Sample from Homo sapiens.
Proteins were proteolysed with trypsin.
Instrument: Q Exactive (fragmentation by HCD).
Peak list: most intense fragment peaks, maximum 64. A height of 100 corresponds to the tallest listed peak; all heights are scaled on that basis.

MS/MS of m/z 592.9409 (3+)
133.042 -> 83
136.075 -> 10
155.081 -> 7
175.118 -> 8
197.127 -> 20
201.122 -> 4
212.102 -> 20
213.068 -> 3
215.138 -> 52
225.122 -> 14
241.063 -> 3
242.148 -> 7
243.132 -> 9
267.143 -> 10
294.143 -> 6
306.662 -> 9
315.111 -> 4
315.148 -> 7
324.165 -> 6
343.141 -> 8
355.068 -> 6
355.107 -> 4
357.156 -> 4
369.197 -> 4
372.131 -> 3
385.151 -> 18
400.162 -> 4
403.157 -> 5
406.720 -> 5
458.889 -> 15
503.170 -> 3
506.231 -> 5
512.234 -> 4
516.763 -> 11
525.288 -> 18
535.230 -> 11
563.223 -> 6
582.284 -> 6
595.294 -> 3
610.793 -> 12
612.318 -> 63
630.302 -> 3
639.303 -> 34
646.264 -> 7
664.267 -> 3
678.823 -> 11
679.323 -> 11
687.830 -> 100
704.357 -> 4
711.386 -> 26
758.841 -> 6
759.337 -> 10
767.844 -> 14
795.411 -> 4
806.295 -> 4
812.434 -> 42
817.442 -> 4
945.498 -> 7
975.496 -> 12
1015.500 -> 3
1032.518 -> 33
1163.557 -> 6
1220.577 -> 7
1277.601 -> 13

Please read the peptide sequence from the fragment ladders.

The neutral mass is 1775.801 Da for the 3+ precursor at m/z 592.9409.

Reading from the C-terminal end, the y series starts at water plus a proton (19.018):
y1 175.118: +156.100 = R
y2 369.197: +194.079 = H(+57.02)
y? 525.288: +156.091 = a gap, perhaps R, or G + V
y? 612.318: +87.030 = S
y? 711.386: +99.068 = V
y? 812.434: +101.048 = T
y? 975.496: +163.062 = Y
y? 1032.518: +57.022 = G
y? 1163.557: +131.039 = M
y? 1220.577: +57.020 = G
y? 1277.601: +57.024 = G
Going from the last y ion to the whole peptide (MH+): 499.21 = an unassigned stretch

Together the steps give (499.21 Da)GGMGYTVS(156.091 Da)H[Carbamidomethyl]R, with each open stretch written as its mass.

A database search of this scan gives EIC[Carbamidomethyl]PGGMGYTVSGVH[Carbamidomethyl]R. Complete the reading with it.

Gap 499.21 -> EIC[Carbamidomethyl]P (499.210)
Gap 156.091 -> GV (156.090)
The whole peptide comes to 1775.808 Da, against 1775.801 measured.

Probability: 0.90
Peak labels:
133.042 → immonium C(cam)
136.075 → immonium Y
155.081 → internal-PG
175.118 → y1
201.122 → internal-TV
212.102 → internal-PGG
215.138 → a2
225.122 → b2-H2O
243.132 → b2
306.662 → y5^2+
315.111 → internal-C[Carbamidomethyl]PG
343.141 → internal-PGGM
369.197 → y2
372.131 → internal-C[Carbamidomethyl]PGG
385.151 → b3-H2O
400.162 → internal-PGGMG
406.720 → y7^2+
458.889 → y13^3+
512.234 → y14^3+
516.763 → y9^2+
525.288 → y4
563.223 → internal-PGGMGY
582.284 → y10^2+
595.294 → y5-NH3
610.793 → y11^2+
612.318 → y5
630.302 → y12-H2O^2+
639.303 → y12^2+
678.823 → y13-H2O^2+
679.323 → y13-NH3^2+
687.830 → y13^2+
711.386 → y6
758.841 → y14-H2O^2+
759.337 → y14-NH3^2+
767.844 → y14^2+
795.411 → y7-NH3
812.434 → y7
975.496 → y8
1032.518 → y9
1163.557 → y10
1220.577 → y11
1277.601 → y12